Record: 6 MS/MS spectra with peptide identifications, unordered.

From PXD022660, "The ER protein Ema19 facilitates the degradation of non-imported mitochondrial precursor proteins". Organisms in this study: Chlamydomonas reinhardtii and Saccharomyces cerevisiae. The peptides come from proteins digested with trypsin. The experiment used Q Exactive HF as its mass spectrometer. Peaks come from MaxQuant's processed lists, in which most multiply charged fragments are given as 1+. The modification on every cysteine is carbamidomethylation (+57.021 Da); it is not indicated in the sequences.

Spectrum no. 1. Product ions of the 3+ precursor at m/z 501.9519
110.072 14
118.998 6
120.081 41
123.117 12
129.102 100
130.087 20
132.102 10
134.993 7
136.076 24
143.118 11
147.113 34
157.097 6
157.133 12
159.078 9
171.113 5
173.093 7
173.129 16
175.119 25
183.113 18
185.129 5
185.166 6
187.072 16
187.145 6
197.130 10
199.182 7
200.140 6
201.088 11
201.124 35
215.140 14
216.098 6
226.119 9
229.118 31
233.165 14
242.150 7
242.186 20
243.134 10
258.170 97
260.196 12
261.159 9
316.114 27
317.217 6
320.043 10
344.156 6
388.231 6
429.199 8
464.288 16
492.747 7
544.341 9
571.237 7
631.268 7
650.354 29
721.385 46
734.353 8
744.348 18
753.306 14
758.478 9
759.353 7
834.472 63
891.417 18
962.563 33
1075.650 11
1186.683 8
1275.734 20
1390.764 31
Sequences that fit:
1. LDAELKLAGEFGLK (99%)
Modified residues: none
Matched intensity: 53%
Marked peaks:
110.072 14 unassigned
118.998 6 unassigned
120.081 41 F immonium
123.117 12 unassigned
129.102 100 y1-H2O+
130.087 20 y1-NH3+
132.102 10 unassigned
134.993 7 unassigned
136.076 24 unassigned
143.118 11 unassigned
147.113 34 y1+
157.097 6 unassigned
157.133 12 unassigned
159.078 9 unassigned
171.113 5 unassigned
173.093 7 unassigned
173.129 16 unassigned
175.119 25 unassigned
183.113 18 unassigned
185.129 5 unassigned
185.166 6 unassigned
187.072 16 unassigned
187.145 6 unassigned
197.130 10 unassigned
199.182 7 unassigned
200.140 6 unassigned
201.088 11 unassigned
201.124 35 a2+
215.140 14 unassigned
216.098 6 unassigned
226.119 9 unassigned
229.118 31 b2+
233.165 14 unassigned
242.150 7 internal LAG
242.186 20 y2-H2O+
243.134 10 unassigned
258.170 97 unassigned
260.196 12 y2+
261.159 9 unassigned
316.114 27 internal DAE
317.217 6 y3+
320.043 10 unassigned
344.156 6 unassigned
388.231 6 unassigned
429.199 8 b4+
464.288 16 y4+
492.747 7 unassigned
544.341 9 unassigned
571.237 7 unassigned
631.268 7 unassigned
650.354 29 y6+
721.385 46 y7+
734.353 8 unassigned
744.348 18 unassigned
753.306 14 unassigned
758.478 9 unassigned
759.353 7 unassigned
834.472 63 y8+
891.417 18 unassigned
962.563 33 y9+
1075.650 11 y10+
1186.683 8 y11-H2O+
1275.734 20 y12+
1390.764 31 y13+

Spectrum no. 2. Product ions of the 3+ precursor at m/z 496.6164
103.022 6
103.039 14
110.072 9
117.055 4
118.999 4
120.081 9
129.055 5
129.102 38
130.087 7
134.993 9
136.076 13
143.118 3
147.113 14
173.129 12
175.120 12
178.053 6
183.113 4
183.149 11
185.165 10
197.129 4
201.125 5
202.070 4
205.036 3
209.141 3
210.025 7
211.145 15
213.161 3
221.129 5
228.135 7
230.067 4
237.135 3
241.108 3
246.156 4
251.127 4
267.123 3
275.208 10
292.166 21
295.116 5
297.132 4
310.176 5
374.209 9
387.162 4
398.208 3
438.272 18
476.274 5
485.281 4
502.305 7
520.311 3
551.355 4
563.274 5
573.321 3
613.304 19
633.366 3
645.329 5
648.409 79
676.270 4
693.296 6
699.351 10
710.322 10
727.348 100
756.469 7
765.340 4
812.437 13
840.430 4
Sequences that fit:
1. NDRLNNIPIYKK (99%)
Modified residues: none
Matched intensity: 64%
Taxon: Saccharomyces cerevisiae
Marked peaks:
103.022 6 unassigned
103.039 14 unassigned
110.072 9 unassigned
117.055 4 unassigned
118.999 4 unassigned
120.081 9 unassigned
129.055 5 unassigned
129.102 38 y1-H2O+
130.087 7 y1-NH3+
134.993 9 unassigned
136.076 13 Y immonium
143.118 3 unassigned
147.113 14 y1+
173.129 12 unassigned
175.120 12 unassigned
178.053 6 unassigned
183.113 4 unassigned
183.149 11 internal IP-CO
185.165 10 unassigned
197.129 4 unassigned
201.125 5 unassigned
202.070 4 unassigned
205.036 3 unassigned
209.141 3 unassigned
210.025 7 unassigned
211.145 15 internal IP
213.161 3 unassigned
221.129 5 unassigned
228.135 7 internal LN
230.067 4 unassigned
237.135 3 unassigned
241.108 3 unassigned
246.156 4 unassigned
251.127 4 unassigned
267.123 3 unassigned
275.208 10 y2+
292.166 21 internal YK
295.116 5 unassigned
297.132 4 unassigned
310.176 5 unassigned
374.209 9 internal PIY
387.162 4 unassigned
398.208 3 unassigned
438.272 18 y3+
476.274 5 unassigned
485.281 4 unassigned
502.305 7 internal PIYK
520.311 3 unassigned
551.355 4 y4+
563.274 5 unassigned
573.321 3 unassigned
613.304 19 b5+
633.366 3 unassigned
645.329 5 unassigned
648.409 79 y5+
676.270 4 unassigned
693.296 6 unassigned
699.351 10 a6+
710.322 10 b6-NH3+
727.348 100 b6+
756.469 7 unassigned
765.340 4 unassigned
812.437 13 a7+
840.430 4 b7+

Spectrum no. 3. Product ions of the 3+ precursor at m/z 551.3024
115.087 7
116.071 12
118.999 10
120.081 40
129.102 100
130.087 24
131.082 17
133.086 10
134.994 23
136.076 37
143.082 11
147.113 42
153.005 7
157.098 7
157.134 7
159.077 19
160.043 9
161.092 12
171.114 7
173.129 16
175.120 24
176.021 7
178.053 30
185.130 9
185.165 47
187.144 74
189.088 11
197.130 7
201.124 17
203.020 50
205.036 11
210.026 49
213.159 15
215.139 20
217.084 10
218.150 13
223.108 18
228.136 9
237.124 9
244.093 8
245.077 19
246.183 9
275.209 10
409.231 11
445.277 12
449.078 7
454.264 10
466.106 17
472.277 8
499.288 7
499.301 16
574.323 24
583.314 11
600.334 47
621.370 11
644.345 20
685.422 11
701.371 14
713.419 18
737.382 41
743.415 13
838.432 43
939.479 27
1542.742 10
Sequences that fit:
1. TLKEQITTYENLAK (99%)
Modified residues: none
Matched intensity: 47%
Taxon: Saccharomyces cerevisiae
Marked peaks:
115.087 7 unassigned
116.071 12 unassigned
118.999 10 unassigned
120.081 40 unassigned
129.102 100 y1-H2O+
130.087 24 y1-NH3+
131.082 17 unassigned
133.086 10 unassigned
134.994 23 unassigned
136.076 37 Y immonium
143.082 11 unassigned
147.113 42 y1+
153.005 7 unassigned
157.098 7 unassigned
157.134 7 unassigned
159.077 19 unassigned
160.043 9 unassigned
161.092 12 unassigned
171.114 7 unassigned
173.129 16 unassigned
175.120 24 unassigned
176.021 7 unassigned
178.053 30 unassigned
185.130 9 unassigned
185.165 47 unassigned
187.144 74 a2+
189.088 11 unassigned
197.130 7 b2-H2O+
201.124 17 y2-NH3+
203.020 50 unassigned
205.036 11 unassigned
210.026 49 unassigned
213.159 15 unassigned
215.139 20 b2+
217.084 10 unassigned
218.150 13 y2+
223.108 18 unassigned
228.136 9 unassigned
237.124 9 unassigned
244.093 8 unassigned
245.077 19 unassigned
246.183 9 unassigned
275.209 10 unassigned
409.231 11 unassigned
445.277 12 y4+
449.078 7 unassigned
454.264 10 b4-H2O+
466.106 17 unassigned
472.277 8 b4+
499.288 7 internal LKEQ
499.301 16 unassigned
574.323 24 y5+
583.314 11 b5-NH3+
600.334 47 b5+
621.370 11 unassigned
644.345 20 unassigned
685.422 11 a6+
701.371 14 unassigned
713.419 18 b6+
737.382 41 y6+
743.415 13 unassigned
838.432 43 y7+
939.479 27 y8+
1542.742 10 unassigned

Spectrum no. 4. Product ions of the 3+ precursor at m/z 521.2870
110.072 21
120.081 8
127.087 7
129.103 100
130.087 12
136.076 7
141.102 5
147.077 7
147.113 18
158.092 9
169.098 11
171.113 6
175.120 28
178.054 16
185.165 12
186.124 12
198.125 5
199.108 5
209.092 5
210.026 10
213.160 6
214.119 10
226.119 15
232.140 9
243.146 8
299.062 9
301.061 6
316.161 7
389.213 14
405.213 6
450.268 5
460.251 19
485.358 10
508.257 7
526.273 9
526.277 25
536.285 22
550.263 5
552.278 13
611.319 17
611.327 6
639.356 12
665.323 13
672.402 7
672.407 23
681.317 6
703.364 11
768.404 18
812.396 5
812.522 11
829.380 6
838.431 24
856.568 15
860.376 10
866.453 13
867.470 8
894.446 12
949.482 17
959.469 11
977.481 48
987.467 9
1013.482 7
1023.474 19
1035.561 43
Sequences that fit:
1. VNKNAPAVELHGNAK (99%)
Modified residues: none
Matched intensity: 31%
Taxon: Saccharomyces cerevisiae
Marked peaks:
110.072 21 H immonium
120.081 8 unassigned
127.087 7 unassigned
129.103 100 y1-H2O+
130.087 12 y1-NH3+
136.076 7 unassigned
141.102 5 unassigned
147.077 7 unassigned
147.113 18 y1+
158.092 9 unassigned
169.098 11 unassigned
171.113 6 unassigned
175.120 28 unassigned
178.054 16 unassigned
185.165 12 unassigned
186.124 12 a2+
198.125 5 unassigned
199.108 5 unassigned
209.092 5 unassigned
210.026 10 unassigned
213.160 6 unassigned
214.119 10 b2+
226.119 15 unassigned
232.140 9 unassigned
243.146 8 unassigned
299.062 9 unassigned
301.061 6 unassigned
316.161 7 unassigned
389.213 14 y4+
405.213 6 unassigned
450.268 5 unassigned
460.251 19 unassigned
485.358 10 unassigned
508.257 7 unassigned
526.273 9 y5+
526.277 25 unassigned
536.285 22 unassigned
550.263 5 unassigned
552.278 13 unassigned
611.319 17 unassigned
611.327 6 unassigned
639.356 12 y6+
665.323 13 unassigned
672.402 7 unassigned
672.407 23 unassigned
681.317 6 unassigned
703.364 11 unassigned
768.404 18 y7+
812.396 5 unassigned
812.522 11 unassigned
829.380 6 unassigned
838.431 24 unassigned
856.568 15 unassigned
860.376 10 unassigned
866.453 13 unassigned
867.470 8 y8+
894.446 12 unassigned
949.482 17 unassigned
959.469 11 unassigned
977.481 48 unassigned
987.467 9 unassigned
1013.482 7 unassigned
1023.474 19 unassigned
1035.561 43 y10+

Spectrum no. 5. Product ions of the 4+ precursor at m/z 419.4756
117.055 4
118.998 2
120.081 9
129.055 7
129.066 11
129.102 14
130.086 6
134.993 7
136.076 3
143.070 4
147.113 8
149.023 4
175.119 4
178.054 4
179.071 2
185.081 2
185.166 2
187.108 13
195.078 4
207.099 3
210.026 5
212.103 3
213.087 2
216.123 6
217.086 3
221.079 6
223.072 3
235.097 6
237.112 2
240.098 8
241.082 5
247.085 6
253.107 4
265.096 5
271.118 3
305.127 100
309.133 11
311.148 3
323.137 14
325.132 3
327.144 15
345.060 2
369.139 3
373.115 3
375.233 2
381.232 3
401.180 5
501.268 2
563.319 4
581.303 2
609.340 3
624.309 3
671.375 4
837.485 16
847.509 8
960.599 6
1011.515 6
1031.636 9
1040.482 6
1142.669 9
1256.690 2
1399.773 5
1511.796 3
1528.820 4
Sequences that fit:
1. EQEEQALKRPAFTK (90%)
Modified residues: none
Matched intensity: 23%
Taxon: Saccharomyces cerevisiae
Marked peaks:
117.055 4 unassigned
118.998 2 unassigned
120.081 9 F immonium
129.055 7 unassigned
129.066 11 unassigned
129.102 14 y1-H2O+
130.086 6 y1-NH3+
134.993 7 unassigned
136.076 3 unassigned
143.070 4 unassigned
147.113 8 y1+
149.023 4 unassigned
175.119 4 unassigned
178.054 4 unassigned
179.071 2 unassigned
185.081 2 unassigned
185.166 2 unassigned
187.108 13 unassigned
195.078 4 unassigned
207.099 3 unassigned
210.026 5 unassigned
212.103 3 unassigned
213.087 2 unassigned
216.123 6 unassigned
217.086 3 unassigned
221.079 6 unassigned
223.072 3 unassigned
235.097 6 unassigned
237.112 2 unassigned
240.098 8 b2-H2O+
241.082 5 b2-NH3+
247.085 6 unassigned
253.107 4 unassigned
265.096 5 unassigned
271.118 3 unassigned
305.127 100 unassigned
309.133 11 unassigned
311.148 3 unassigned
323.137 14 unassigned
325.132 3 unassigned
327.144 15 unassigned
345.060 2 unassigned
369.139 3 b3-H2O+
373.115 3 unassigned
375.233 2 unassigned
381.232 3 unassigned
401.180 5 unassigned
501.268 2 unassigned
563.319 4 y5+
581.303 2 unassigned
609.340 3 unassigned
624.309 3 unassigned
671.375 4 unassigned
837.485 16 unassigned
847.509 8 y7+
960.599 6 y8+
1011.515 6 unassigned
1031.636 9 y9+
1040.482 6 unassigned
1142.669 9 y10-NH3+
1256.690 2 unassigned
1399.773 5 y12-H2O+
1511.796 3 unassigned
1528.820 4 y13-NH3+

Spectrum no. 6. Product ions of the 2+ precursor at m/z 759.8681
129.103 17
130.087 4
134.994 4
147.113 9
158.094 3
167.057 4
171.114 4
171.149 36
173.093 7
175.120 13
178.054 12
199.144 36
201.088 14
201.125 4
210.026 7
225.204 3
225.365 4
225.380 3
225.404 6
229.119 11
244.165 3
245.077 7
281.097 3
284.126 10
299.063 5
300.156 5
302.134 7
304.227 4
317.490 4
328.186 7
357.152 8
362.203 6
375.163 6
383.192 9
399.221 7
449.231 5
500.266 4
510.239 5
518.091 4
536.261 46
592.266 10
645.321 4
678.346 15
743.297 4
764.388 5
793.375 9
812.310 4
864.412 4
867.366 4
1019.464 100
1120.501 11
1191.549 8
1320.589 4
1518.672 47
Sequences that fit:
1. VVEATPEDGTASSQK (99%)
Modified residues: none
Matched intensity: 60%
Taxon: Saccharomyces cerevisiae
Marked peaks:
129.103 17 y1-H2O+
130.087 4 y1-NH3+
134.994 4 unassigned
147.113 9 y1+
158.094 3 unassigned
167.057 4 unassigned
171.114 4 unassigned
171.149 36 a2+
173.093 7 internal AT
175.120 13 unassigned
178.054 12 unassigned
199.144 36 b2+
201.088 14 internal EA
201.125 4 internal VE-CO
210.026 7 unassigned
225.204 3 unassigned
225.365 4 unassigned
225.380 3 unassigned
225.404 6 unassigned
229.119 11 internal VE
244.165 3 unassigned
245.077 7 internal ED
281.097 3 unassigned
284.126 10 internal EAT-H2O
299.063 5 unassigned
300.156 5 internal VEA
302.134 7 internal EAT
304.227 4 unassigned
317.490 4 unassigned
328.186 7 b3+
357.152 8 unassigned
362.203 6 y3+
375.163 6 unassigned
383.192 9 unassigned
399.221 7 b4+
449.231 5 y4+
500.266 4 b5+
510.239 5 y10++
518.091 4 unassigned
536.261 46 unassigned
592.266 10 unassigned
645.321 4 unassigned
678.346 15 y7+
743.297 4 unassigned
764.388 5 unassigned
793.375 9 y8+
812.310 4 unassigned
864.412 4 unassigned
867.366 4 unassigned
1019.464 100 y10+
1120.501 11 y11+
1191.549 8 y12+
1320.589 4 y13+
1518.672 47 unassigned